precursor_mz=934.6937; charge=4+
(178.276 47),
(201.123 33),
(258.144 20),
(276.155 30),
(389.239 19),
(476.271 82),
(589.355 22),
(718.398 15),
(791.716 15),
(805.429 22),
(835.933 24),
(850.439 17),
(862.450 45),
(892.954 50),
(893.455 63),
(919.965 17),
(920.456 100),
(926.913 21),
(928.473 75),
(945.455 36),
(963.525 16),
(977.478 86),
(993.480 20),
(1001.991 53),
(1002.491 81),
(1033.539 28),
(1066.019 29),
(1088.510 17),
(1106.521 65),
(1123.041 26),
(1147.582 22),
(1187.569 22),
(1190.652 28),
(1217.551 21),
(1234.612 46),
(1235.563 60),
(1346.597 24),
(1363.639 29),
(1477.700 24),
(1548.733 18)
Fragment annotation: 276.16 -> y2 +EK, 389.24 -> y3 +I, 476.27 -> y4 +S, 589.36 -> y5 +I, 718.40 -> y6 +E, 805.43 -> y7 +S, 862.45 -> y8 +G, 977.48 -> y9 +N(+0.98), 1106.52 -> y10 +E, 1235.56 -> y11 +E, 850.44 -> b8, 963.53 -> b9 +I, 1190.65 -> b11 +NI, 835.93 -> b16++, 892.95 -> b17++ +N, 928.47 -> b18++ +A, 1001.99 -> b19++ +M(+15.99), 1066.02 -> b20++ +Q, 1123.04 -> b21++ +N, 791.72 -> b22+++ +Q, 258.14 -> y2-H2O, 1088.51 -> y10-H2O, 1217.55 -> y11-H2O, 1346.60 -> y12-NH3, 919.97 -> b18-NH3++, 993.48 -> b19-NH3++, 201.12 -> a2, 893.46 -> b17++ isotope, 1002.49 -> b19++ isotope
Proposed sequence: DISIANHVINIHTGNANAM(+15.99)QNQQEEN(+0.98)GSEISIEK 98%
Molecular formula: C153H247N47O60S | Calculated mass: 3734.7442 Da | Matched intensity: 73% | Protein's organism: Saccharomyces cerevisiae | Neutral mass: 3734.746 Da

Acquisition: Sample source (organism): Saccharomyces cerevisiae. Conditions of this sample: run type: fraction series; material: purified MCM2-7 double hexamer-Sld3/Sld7 protein complex; treatment: BS3 crosslinking; dose: 5 mM BS3; extract: tryptic peptides, size exclusion enriched crosslinked peptides; fraction: SEC fraction 8. Peptides were produced with trypsin as the protease. Data acquired on Orbitrap Fusion Lumos.